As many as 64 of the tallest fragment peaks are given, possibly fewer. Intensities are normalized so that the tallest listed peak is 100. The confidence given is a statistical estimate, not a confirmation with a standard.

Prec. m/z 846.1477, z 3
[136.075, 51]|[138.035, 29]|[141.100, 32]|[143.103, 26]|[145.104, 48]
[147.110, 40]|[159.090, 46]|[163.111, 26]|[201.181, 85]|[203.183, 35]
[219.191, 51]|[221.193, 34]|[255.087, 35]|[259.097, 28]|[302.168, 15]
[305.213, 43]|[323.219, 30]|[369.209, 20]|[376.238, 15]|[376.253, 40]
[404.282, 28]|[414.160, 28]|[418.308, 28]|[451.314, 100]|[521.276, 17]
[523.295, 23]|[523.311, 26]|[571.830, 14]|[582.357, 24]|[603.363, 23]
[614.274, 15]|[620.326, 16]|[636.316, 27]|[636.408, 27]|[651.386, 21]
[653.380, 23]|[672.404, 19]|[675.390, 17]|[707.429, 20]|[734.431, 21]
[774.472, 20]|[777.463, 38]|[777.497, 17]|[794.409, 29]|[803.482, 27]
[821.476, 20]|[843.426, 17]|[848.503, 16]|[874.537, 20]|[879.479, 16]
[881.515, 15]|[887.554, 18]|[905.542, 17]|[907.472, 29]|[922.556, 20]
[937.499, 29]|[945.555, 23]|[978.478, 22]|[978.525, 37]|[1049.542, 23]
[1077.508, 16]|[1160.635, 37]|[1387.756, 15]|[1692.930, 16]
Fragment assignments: 451.314 -> y1 +K(+304.21), 777.463 -> y4 +PQT, 848.503 -> y5 +A, 905.542 -> y6 +G, 404.282 -> b1 +(+304.21)-V, 603.363 -> b3 +QA, 803.482 -> b5 +SI, 874.537 -> b6 +A, 945.555 -> b7 +A, 1160.635 -> b9 +NT, 672.404 -> b4-H2O, 159.090 -> imm. W
Candidate: (+304.21)-VQASIAANTWVVSGAPQTK(+304.21)
Probability: 0.99
Formula: C99[13C]14H186N30[15N]2O33
Monoisotopic mass: 2535.4270 Da
Bond coverage: 10 of 18
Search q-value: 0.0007
Observed mass: 2535.421 Da
Residues the ladder does not order: Q2-A3, S4-I5, N8-T9, W10-S13, P16-T18

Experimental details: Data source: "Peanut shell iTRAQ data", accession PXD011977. Sample from Arachis hypogaea. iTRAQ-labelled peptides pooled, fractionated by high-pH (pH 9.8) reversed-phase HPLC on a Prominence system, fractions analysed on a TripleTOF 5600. enzyme=trypsin. These spectra were measured on TripleTOF 5600.